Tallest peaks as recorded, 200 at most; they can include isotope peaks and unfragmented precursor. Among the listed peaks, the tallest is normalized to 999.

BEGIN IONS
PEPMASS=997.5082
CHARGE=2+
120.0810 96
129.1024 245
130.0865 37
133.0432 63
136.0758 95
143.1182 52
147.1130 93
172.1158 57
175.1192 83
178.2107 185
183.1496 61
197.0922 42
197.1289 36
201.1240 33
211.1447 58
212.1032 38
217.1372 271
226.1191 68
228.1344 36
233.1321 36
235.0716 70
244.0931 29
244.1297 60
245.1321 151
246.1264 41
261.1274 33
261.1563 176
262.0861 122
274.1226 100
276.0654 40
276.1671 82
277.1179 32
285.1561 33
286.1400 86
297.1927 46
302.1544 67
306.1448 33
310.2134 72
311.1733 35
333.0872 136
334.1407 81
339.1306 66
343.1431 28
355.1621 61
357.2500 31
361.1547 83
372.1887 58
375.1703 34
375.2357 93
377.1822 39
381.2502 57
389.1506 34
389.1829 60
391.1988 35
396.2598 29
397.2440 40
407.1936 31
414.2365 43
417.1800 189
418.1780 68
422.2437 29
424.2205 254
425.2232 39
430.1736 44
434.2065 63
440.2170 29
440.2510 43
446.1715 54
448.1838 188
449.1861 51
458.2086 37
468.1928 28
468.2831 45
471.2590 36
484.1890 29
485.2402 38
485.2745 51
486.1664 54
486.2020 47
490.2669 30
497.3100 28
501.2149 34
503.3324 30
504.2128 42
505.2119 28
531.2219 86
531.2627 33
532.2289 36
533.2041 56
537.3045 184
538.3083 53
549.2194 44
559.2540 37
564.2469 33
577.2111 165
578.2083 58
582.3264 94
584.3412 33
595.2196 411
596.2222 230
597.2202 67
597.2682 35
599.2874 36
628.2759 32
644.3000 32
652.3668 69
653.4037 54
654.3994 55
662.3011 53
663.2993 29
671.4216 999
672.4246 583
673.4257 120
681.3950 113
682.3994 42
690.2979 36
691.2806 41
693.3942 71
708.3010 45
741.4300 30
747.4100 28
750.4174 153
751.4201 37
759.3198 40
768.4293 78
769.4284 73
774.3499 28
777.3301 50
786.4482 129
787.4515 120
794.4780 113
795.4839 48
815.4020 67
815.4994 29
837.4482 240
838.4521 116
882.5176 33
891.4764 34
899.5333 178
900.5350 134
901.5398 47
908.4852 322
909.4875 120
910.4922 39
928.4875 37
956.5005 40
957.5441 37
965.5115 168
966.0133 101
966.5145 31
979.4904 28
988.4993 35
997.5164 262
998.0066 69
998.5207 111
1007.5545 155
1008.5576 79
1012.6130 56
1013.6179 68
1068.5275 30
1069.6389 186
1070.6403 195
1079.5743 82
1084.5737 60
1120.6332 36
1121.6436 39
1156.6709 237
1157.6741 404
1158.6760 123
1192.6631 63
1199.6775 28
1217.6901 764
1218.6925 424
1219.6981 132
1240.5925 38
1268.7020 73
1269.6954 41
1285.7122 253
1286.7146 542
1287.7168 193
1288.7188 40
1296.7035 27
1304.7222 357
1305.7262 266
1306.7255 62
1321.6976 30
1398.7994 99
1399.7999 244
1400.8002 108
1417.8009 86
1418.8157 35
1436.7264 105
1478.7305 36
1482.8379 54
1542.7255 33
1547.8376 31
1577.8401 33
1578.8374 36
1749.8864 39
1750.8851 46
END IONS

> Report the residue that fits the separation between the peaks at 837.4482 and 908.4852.
It works out to 71.0370, which fits alanine (A) (residue mass 71.0371).

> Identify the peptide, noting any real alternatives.
MLGDC[Carbamidomethyl]LSPLVASGGVIYNK
Probability: 99%
Competing matches: none

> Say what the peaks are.
m/z 147.1130: y1 +K
m/z 261.1563: y2 +N
m/z 424.2205: y3 +Y
m/z 537.3045: y4 +I
m/z 693.3942: y6 +GV
m/z 750.4174: y7 +G
m/z 837.4482: y8 +S
m/z 908.4852: y9 +A
m/z 1007.5545: y10 +V
m/z 1120.6332: y11 +L
m/z 1217.6901: y12 +P
m/z 1304.7222: y13 +S
m/z 1417.8009: y14 +L
m/z 1577.8401: y15 +C[Carbamidomethyl]
m/z 1749.8864: y17 +GD
m/z 245.1321: b2 +ML
m/z 302.1544: b3 +G
m/z 417.1800: b4 +D
m/z 577.2111: b5 +C[Carbamidomethyl]
m/z 690.2979: b6 +L
m/z 777.3301: b7 +S
m/z 129.1024: y1-18
m/z 130.0865: y1-17
m/z 244.1297: y2-17
m/z 407.1936: y3-17
m/z 1199.6775: y12-18
m/z 1286.7146: y13-18
m/z 1399.7999: y14-18
m/z 759.3198: b7-18
m/z 1068.5275: b10-18
m/z 217.1372: a2
m/z 389.1829: a4
m/z 549.2194: a5
m/z 662.3011: a6
m/z 988.4993: p-18^2+
m/z 997.5164: p^2+
m/z 286.1400: int LGD
m/z 310.2134: int PLV
m/z 333.0872: int GDC[Carbamidomethyl]
m/z 343.1431: int C[Carbamidomethyl]LS-18
m/z 361.1547: int C[Carbamidomethyl]LS
m/z 381.2502: int PLVA
m/z 389.1506: int DC[Carbamidomethyl]L
m/z 391.1988: int IYN
m/z 397.2440: int SPLV
m/z 446.1715: int LGDC[Carbamidomethyl]
m/z 458.2086: int C[Carbamidomethyl]LSP
m/z 468.2831: int PLVAS
m/z 490.2669: int VIYN
m/z 133.0432: C(cam) immonium
m/z 136.0758: Y immonium
m/z 418.1780: b4 13C
m/z 425.2232: y3 13C
m/z 538.3083: y4 13C
m/z 578.2083: b5 13C
m/z 663.2993: a6 13C
m/z 751.4201: y7 13C
m/z 838.4521: y8 13C
m/z 909.4875: y9 13C
m/z 910.4922: y9 13C2
m/z 998.0066: p^2+ 13C
m/z 998.5207: p^2+ 13C2
m/z 1008.5576: y10 13C
m/z 1121.6436: y11 13C
m/z 1218.6925: y12 13C
m/z 1219.6981: y12 13C2
m/z 1287.7168: y13-18 13C
m/z 1288.7188: y13-18 13C2
m/z 1305.7262: y13 13C
m/z 1306.7255: y13 13C2
m/z 1400.8002: y14-18 13C
m/z 1418.8157: y14 13C
m/z 1578.8374: y15 13C
m/z 1750.8851: y17 13C